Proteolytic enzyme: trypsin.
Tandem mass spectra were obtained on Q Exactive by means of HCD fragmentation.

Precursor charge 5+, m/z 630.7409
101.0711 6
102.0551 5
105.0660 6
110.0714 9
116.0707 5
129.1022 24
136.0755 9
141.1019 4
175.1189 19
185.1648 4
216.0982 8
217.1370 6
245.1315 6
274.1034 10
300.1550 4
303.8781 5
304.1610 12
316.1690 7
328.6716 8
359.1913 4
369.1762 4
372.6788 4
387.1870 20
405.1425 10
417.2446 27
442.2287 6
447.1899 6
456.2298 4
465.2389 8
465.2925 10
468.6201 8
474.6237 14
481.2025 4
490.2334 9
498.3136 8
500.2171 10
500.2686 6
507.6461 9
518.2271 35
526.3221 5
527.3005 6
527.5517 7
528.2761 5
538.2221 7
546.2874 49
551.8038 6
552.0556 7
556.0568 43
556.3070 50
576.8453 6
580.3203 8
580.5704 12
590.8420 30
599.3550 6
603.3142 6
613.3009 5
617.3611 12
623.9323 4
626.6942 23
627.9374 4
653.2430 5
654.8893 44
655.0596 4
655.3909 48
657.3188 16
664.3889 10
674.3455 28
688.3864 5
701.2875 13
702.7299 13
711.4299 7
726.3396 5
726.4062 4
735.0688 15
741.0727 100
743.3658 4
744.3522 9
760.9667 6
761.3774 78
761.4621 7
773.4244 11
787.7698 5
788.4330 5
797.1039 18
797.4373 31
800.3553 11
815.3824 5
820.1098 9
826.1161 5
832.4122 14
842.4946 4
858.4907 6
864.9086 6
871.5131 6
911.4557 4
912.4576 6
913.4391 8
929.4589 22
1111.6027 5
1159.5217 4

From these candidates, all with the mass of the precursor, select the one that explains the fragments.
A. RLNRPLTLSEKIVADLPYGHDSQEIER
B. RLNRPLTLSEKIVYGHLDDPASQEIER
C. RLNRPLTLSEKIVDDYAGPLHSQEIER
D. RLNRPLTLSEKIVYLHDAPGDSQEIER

B, RLNRPLTLSEKIVYGHLDDPASQEIER. The b and y ions that match come to 17 for A, 27 for B, 18 for C and 18 for D.

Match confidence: high, 99%
Labelled peaks:
- y1, 175.1189
- y2, 304.1610
- y3, 417.2446
- y4, 546.2874
- y5, 674.3455
- y6, 761.3774
- y7, 832.4122
- y8, 929.4589
- y8^2+, 465.2389
- y10, 1159.5217
- y14^2+, 815.3824
- y15^2+, 864.9086
- b9^2+, 526.3221
- b10^2+, 590.8420
- b11^2+, 654.8893
- b12^2+, 711.4299
- b12^3+, 474.6237
- b13^2+, 760.9667
- b13^3+, 507.6461
- b14^2+, 842.4946
- b16^3+, 626.6942
- b17^3+, 664.3889
- b18^3+, 702.7299
- b19^3+, 741.0727
- b20^3+, 773.4244
- b21^3+, 797.1039
- b22^3+, 826.1161
- y4-H2O, 528.2761
- y5-NH3, 657.3188
- y5-H2O^2+, 328.6716
- y6-H2O, 743.3658
- y6-NH3, 744.3522
- y6-NH3^2+, 372.6788
- y8-H2O, 911.4557
- y8-H2O^2+, 456.2298
- int SQ, 216.0982
- int HLDD, 481.2025
- imm(Q), 101.0711
- imm(E), 102.0551
- imm(H), 110.0714
- imm(Y), 136.0755
- b11^2+ isotope, 655.3909
- b13^2+ isotope, 761.4621
- b21^3+ isotope, 797.4373